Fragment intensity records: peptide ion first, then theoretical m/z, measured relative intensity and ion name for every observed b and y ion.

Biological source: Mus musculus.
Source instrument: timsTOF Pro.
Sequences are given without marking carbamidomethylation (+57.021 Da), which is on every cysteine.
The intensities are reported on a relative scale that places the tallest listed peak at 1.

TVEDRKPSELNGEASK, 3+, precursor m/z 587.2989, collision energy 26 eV
MZ = 521.762; ab = 0.864; annotation = b9++ | MZ = 605.289; ab = 0.556; annotation = y6
MZ = 658.352; ab = 0.519; annotation = y12++ | MZ = 715.865; ab = 1.000; annotation = y13++
MZ = 718.373; ab = 0.605; annotation = y7 | MZ = 728.357; ab = 0.839; annotation = b13++
MZ = 729.389; ab = 0.741; annotation = b6 | MZ = 763.876; ab = 0.593; annotation = b14++
MZ = 780.387; ab = 0.914; annotation = y14++ | MZ = 807.392; ab = 0.704; annotation = b15++
MZ = 829.921; ab = 0.815; annotation = y15++ | MZ = 847.416; ab = 0.617; annotation = y8
MZ = 1031.500; ab = 0.778; annotation = y10

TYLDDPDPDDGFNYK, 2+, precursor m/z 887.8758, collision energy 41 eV
MZ = 310.176; ab = 0.181; annotation = y2 | MZ = 378.202; ab = 0.444; annotation = b3
MZ = 424.219; ab = 0.148; annotation = y3 | MZ = 493.229; ab = 0.204; annotation = b4
MZ = 571.287; ab = 0.128; annotation = y4 | MZ = 608.256; ab = 1.000; annotation = b5
MZ = 628.309; ab = 0.260; annotation = y5 | MZ = 705.309; ab = 0.280; annotation = b6
MZ = 743.336; ab = 0.135; annotation = y6 | MZ = 820.336; ab = 0.168; annotation = b7
MZ = 858.363; ab = 0.155; annotation = y7 | MZ = 917.389; ab = 0.207; annotation = b8
MZ = 955.416; ab = 0.299; annotation = y8 | MZ = 1070.443; ab = 0.174; annotation = y9

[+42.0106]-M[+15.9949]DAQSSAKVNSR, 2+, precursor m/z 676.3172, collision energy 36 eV
MZ = 305.080; ab = 1.000; annotation = b2 | MZ = 376.117; ab = 0.504; annotation = b3
MZ = 376.194; ab = 0.265; annotation = y3 | MZ = 475.262; ab = 0.531; annotation = y4
MZ = 603.357; ab = 0.407; annotation = y5 | MZ = 674.394; ab = 0.460; annotation = y6
MZ = 761.426; ab = 0.451; annotation = y7 | MZ = 848.458; ab = 0.664; annotation = y8
MZ = 976.517; ab = 0.336; annotation = y9